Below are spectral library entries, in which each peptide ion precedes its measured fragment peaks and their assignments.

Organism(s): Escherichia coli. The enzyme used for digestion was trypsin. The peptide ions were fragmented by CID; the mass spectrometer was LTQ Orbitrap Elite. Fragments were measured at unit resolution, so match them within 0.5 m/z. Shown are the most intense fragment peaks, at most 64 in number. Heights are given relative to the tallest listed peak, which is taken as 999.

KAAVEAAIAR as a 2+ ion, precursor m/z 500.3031
#1 175.1	74
#2 183.0	114
#3 197.1	60
#4 200.2	89
#5 229.1	63
#6 239.0	95
#7 243.9	464
#8 253.0	110 "b(3)-H2O"
#9 254.1	118
#10 271.0	81 "b(3)"
#11 292.1	63
#12 310.0	424
#13 311.0	74
#14 325.0	118
#15 329.1	355
#16 342.2	130
#17 353.1	55 "b(4)-NH3"
#18 356.9	132
#19 359.1	98 "y(3)"
#20 360.2	84
#21 370.1	225 "b(4)"
#22 371.2	80 "b(4) 13C"
#23 378.9	235
#24 381.0	76
#25 382.1	63
#26 409.0	108
#27 410.2	62
#28 430.2	149 "y(4)"
#29 436.2	234 "y(9)++"
#30 449.1	71
#31 450.5	64
#32 464.9	245
#33 466.1	381
#34 467.1	69
#35 482.0	159 "b(5)-NH3"
#36 483.2	372
#37 488.1	111
#38 490.9	159
#39 491.5	802
#40 492.3	172
#41 494.1	473
#42 495.3	109
#43 506.1	422
#44 507.1	125
#45 570.2	56 "b(6)"
#46 625.1	179
#47 630.1	718 "y(6)"
#48 631.1	196 "y(6) 13C"
#49 641.5	103
#50 643.2	629
#51 644.2	245
#52 690.2	158
#53 691.3	112
#54 729.2	431 "y(7)"
#55 730.4	124 "y(7) 13C"
#56 756.2	55
#57 757.3	80
#58 800.2	736 "y(8)"
#59 801.2	195 "y(8) 13C"
#60 825.3	60 "b(9)"
#61 853.3	220 "y(9)-H2O"
#62 854.4	76 "y(9)-H2O 13C"
#63 871.3	999 "y(9)"
#64 872.3	428 "y(9) 13C"
ID confidence: 99%

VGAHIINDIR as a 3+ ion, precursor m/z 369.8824
#1 156.9	63 "b(2)"
#2 175.0	44 "y(1)"
#3 199.0	38
#4 200.0	23
#5 205.0	26
#6 207.0	26
#7 209.2	23
#8 229.9	39
#9 239.1	28
#10 240.1	28
#11 242.0	29
#12 257.0	75
#13 266.0	36
#14 271.0	50
#15 272.3	42
#16 282.1	292
#17 282.9	47
#18 285.1	36
#19 288.0	821 "y(2)"
#20 289.0	125
#21 292.0	27
#22 296.1	59
#23 299.0	65
#24 313.2	21
#25 315.5	23
#26 324.0	31
#27 324.9	28
#28 334.0	24
#29 335.1	41
#30 337.1	43
#31 339.0	25
#32 341.1	38
#33 342.1	97
#34 343.0	51
#35 344.7	24
#36 351.1	58
#37 352.1	149
#38 353.0	160 "b(7)++"
#39 354.9	49
#40 361.0	79
#41 364.2	57
#42 365.2	62
#43 396.9	25
#44 401.9	29
#45 403.1	79 "y(3)"
#46 404.1	32
#47 410.8	466 "b(8)++"
#48 411.7	23
#49 436.5	21
#50 440.6	41
#51 462.4	29
#52 476.4	191 "y(8)++"
#53 478.1	62 "b(5)"
#54 492.2	46
#55 496.3	70
#56 504.7	999 "y(9)++"
#57 505.4	460
#58 517.1	210 "y(4)"
#59 518.1	68 "y(4) 13C"
#60 591.2	49 "b(6)"
#61 630.2	33 "y(5)"
#62 631.2	28
#63 721.2	107
#64 722.3	46
ID confidence: 99%